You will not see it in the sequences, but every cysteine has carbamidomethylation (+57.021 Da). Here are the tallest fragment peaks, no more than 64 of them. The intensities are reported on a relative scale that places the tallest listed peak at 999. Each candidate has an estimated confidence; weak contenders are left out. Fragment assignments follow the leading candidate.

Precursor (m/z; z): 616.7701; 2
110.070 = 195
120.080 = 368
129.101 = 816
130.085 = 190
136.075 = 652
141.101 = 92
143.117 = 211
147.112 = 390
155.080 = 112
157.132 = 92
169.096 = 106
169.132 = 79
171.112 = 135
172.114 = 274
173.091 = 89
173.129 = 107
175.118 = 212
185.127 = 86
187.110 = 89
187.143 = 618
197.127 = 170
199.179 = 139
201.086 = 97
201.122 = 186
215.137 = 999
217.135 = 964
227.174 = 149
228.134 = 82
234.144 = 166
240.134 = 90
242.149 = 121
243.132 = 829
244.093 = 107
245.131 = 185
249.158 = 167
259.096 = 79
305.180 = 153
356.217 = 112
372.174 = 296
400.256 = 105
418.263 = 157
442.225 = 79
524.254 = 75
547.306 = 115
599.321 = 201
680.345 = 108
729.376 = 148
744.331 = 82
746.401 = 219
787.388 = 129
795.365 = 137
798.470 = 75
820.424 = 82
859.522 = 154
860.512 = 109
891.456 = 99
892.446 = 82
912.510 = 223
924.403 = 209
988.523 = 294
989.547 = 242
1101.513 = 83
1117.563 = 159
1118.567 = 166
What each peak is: 147.112 = y(1); 524.254 = y(4); 744.331 = y(6); 245.131 = b(2); 129.101 = y(1)-18; 130.085 = y(1)-17; 680.345 = y(6)-64; 795.365 = y(7)-64; 924.403 = y(8)-64; 217.135 = a(2); 136.075 = Imm-Y
Match: MLEDGYM[Oxidation]MVK
ID confidence: toss-up, 55%
Runners-up: MLEDGYMM[Oxidation]VK (toss-up, 45%)
The site of the modification is ambiguous.
Neutral mass: 1231.526 Da

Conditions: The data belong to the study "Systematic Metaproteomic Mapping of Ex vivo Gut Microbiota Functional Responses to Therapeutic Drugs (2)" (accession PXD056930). Experimental condition: organism: human gut metagenome; material: feces (ex vivo cultured gut microbiota). Protein digestion was performed with trypsin. Data were collected with HCD fragmentation on Orbitrap Exploris 480.